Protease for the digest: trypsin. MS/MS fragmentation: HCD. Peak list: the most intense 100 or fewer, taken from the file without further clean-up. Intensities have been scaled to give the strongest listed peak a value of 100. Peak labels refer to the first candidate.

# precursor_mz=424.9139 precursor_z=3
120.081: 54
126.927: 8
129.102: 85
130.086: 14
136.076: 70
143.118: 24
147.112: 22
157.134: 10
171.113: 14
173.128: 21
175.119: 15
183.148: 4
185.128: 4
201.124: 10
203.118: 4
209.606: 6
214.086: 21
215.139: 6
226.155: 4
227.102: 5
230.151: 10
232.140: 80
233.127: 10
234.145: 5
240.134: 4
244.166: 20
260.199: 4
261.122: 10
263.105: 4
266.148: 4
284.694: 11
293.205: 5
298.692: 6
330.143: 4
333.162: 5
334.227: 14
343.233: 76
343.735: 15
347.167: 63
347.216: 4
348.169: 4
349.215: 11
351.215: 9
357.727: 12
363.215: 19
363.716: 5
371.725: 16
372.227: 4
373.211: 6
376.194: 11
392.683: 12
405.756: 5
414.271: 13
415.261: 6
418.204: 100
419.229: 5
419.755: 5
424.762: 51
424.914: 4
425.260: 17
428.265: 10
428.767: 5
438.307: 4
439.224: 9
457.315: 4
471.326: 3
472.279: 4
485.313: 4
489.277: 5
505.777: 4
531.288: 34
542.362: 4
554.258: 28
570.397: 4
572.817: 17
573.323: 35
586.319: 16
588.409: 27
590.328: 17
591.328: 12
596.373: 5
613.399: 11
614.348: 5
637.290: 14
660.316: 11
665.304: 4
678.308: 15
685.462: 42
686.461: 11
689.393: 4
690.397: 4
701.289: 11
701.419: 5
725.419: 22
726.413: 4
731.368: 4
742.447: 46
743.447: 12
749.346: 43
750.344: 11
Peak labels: y1 175.119; y2 232.140; y3 347.167; y4 418.204; y4++ 209.606; y5 531.288; y5++ 266.148; y7 731.368; y11++ 572.817; b2 230.151; b4 471.326; b5 542.362; b6 613.399; b7 742.447; b7++ 371.725; b8++ 428.265; y3-NH3 330.143; b3-NH3++ 171.113; b6-NH3 596.373; b6-NH3++ 298.692; b7-NH3 725.419; b7-NH3++ 363.215; b8-NH3++ 419.755; p+++ 424.914; int. TKL 343.233; int. TKLA 414.271; y3 isotope 348.169; b7-NH3++ isotope 363.716; b7++ isotope 372.227; b8++ isotope 428.767; b7 isotope 743.447
Candidate peptides:
- KTKLAAELAN(deam)GR (confidence 0.50)
- KTKLAAEIAN(deam)GR (confidence 0.50)
These differ only by I and L, which have the same mass.